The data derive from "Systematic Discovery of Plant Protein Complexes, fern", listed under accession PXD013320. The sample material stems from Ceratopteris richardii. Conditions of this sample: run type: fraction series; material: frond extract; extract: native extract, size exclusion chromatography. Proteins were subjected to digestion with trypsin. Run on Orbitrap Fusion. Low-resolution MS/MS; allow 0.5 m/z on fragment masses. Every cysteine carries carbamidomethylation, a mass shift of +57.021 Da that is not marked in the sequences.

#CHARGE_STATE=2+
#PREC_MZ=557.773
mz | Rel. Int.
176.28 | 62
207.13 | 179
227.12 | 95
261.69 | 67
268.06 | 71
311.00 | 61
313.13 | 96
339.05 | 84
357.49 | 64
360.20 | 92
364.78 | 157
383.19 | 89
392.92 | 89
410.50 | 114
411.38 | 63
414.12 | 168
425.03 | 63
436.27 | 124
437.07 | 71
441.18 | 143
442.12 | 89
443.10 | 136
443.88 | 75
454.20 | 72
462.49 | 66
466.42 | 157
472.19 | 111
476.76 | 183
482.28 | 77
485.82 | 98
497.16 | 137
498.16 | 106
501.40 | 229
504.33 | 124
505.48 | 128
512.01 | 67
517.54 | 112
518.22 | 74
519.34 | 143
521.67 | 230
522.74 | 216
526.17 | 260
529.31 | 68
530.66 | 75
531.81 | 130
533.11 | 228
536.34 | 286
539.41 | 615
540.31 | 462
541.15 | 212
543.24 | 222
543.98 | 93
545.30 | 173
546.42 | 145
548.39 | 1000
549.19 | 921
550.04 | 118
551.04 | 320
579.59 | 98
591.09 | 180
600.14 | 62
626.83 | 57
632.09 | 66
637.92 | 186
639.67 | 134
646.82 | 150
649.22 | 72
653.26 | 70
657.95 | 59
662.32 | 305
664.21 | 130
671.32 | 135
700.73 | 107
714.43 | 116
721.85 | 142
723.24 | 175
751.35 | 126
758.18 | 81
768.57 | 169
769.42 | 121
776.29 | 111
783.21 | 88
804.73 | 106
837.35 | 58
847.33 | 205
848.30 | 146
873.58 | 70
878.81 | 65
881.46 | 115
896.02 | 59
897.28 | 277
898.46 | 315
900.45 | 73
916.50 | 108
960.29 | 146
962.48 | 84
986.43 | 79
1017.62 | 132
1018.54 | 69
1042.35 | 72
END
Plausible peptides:
#1 PGLANAEDEAK [99%]
PTMs: none
Calculated mass: 1113.5302 Da
Bonds covered: 8 of 10
Precursor neutral mass: 1113.531 Da
Fragment matches: 268.06 b_3 | 339.05 b_4 | 436.27 b_5-NH3 | 548.39 p-H2O^2 | 591.09 y_5 | 653.26 b_7 | 662.32 y_6 | 751.35 b_8-NH3 | 776.29 y_7 | 847.33 y_8 | 897.28 b_9 | 960.29 y_9 | 1017.62 y_10 | 1018.54 y_10 M+1